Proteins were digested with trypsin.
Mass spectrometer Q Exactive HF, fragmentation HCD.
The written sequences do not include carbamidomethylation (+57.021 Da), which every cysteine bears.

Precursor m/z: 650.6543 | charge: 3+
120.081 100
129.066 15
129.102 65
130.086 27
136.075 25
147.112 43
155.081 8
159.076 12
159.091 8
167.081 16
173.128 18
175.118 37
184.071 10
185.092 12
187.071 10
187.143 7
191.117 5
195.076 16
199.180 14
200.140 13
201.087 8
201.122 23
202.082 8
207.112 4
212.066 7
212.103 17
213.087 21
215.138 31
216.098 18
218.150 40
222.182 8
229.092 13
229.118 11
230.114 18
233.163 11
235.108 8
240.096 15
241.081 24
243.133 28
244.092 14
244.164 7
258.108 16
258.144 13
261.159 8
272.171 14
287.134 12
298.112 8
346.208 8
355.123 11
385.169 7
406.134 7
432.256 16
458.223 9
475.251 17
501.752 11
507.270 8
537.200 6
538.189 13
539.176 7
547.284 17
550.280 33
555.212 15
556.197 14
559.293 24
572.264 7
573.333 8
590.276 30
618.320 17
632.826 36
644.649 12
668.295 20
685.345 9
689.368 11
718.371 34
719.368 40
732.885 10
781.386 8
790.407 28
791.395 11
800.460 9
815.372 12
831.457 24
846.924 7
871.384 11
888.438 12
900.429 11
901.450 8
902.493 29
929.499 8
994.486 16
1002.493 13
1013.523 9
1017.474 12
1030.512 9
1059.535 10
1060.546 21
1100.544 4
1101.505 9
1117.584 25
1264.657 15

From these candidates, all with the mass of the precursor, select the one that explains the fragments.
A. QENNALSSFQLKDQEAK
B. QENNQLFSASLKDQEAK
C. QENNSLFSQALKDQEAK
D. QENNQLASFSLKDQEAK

Answer: C

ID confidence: 99%
Identified fragments: y1 = 147.112; y2 = 218.150; y4 = 475.251; y5 = 590.276; y6 = 718.371; y7 = 831.457; y8 = 902.493; y10 = 1117.584; y10(2+) = 559.293; y11 = 1264.657; y11(2+) = 632.826; y12(2+) = 689.368; y13(2+) = 732.885; y15(2+) = 846.924; b2 = 258.108; y1-18 = 129.102; y1-17 = 130.086; y2-18 = 200.140; y2-17 = 201.122; y4-17 = 458.223; y5-18 = 572.264; y9-17 = 1013.523; y9-17(2+) = 507.270; y10-17 = 1100.544; y14-17(2+) = 781.386; b2-18 = 240.096; b2-17 = 241.081; b3-17 = 355.123; b5-18 = 555.212; b5-17 = 556.197; b6-18 = 668.295; b7-18 = 815.372; b10-18 = 1101.505; a2 = 230.114; precursor-18(3+) = 644.649; int NS-18 = 184.071; int EA = 201.087; int NS = 202.082; int FS-28 = 207.112; int SQ = 216.098; int NN = 229.092; int LF-28 = 233.163; int FS = 235.108; int EN = 244.092; int LF = 261.159; int SQA = 287.134; imm F = 120.081
Further peaks fit a co-eluting peptide: SSQEAPSAEAGFATADLSGR (3+, m/z 651.30): y1 = 175.118; y4 = 432.256; y5 = 547.284; y6 = 618.320; y7 = 719.368; y8 = 790.407; y10 = 994.486